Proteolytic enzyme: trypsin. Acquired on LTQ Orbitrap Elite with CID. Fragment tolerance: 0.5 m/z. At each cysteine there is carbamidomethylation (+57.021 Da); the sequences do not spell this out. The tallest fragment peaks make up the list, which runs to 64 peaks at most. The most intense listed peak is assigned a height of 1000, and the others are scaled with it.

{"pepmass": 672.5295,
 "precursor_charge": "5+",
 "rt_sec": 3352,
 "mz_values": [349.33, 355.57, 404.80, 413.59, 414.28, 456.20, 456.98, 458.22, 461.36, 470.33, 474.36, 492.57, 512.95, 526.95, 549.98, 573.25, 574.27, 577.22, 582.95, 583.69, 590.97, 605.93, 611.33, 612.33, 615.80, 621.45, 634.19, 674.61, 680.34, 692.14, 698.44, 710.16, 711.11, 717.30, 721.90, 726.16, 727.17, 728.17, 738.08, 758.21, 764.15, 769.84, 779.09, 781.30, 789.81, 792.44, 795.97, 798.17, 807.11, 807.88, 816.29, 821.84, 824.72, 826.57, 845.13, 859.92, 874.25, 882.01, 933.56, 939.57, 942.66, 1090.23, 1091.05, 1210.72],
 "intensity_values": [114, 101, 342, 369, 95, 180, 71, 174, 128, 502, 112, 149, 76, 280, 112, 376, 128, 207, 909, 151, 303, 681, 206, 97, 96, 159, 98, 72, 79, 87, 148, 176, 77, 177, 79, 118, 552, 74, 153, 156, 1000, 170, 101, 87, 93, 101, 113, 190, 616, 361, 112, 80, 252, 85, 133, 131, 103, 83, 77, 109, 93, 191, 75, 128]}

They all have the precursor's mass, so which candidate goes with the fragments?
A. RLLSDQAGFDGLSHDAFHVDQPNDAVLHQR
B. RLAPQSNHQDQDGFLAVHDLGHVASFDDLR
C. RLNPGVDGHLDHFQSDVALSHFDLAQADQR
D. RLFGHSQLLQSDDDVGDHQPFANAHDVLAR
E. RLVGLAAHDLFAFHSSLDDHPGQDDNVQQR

Candidate D. Looking at matched b and y ions, we get 8 for A, 8 for B, 2 for C, 39 for D and 5 for E.

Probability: 0.99
What each peak is:
y4 458.22
y5 573.25
y6 710.16
y7 781.30
y11²⁺ 605.93
y14²⁺ 795.97
y15²⁺ 824.72
y15³⁺ 549.98
y16²⁺ 874.25
y16³⁺ 582.95
y17³⁺ 621.45
y20²⁺ 1090.23
y20³⁺ 727.17
y21³⁺ 769.84
y23³⁺ 845.13
b4 474.36
b5 611.33
b6 698.44
b7²⁺ 413.59
b8 939.57
b8²⁺ 470.33
b9²⁺ 526.95
b10²⁺ 590.97
b11²⁺ 634.19
b14²⁺ 807.11
b17²⁺ 942.66
b18³⁺ 674.61
b4-H2O 456.20
b6-H2O 680.34
b17-H2O²⁺ 933.56
y22²⁺ or y11 1210.72
y5+i 574.27
b5+i 612.33
y6+i 711.11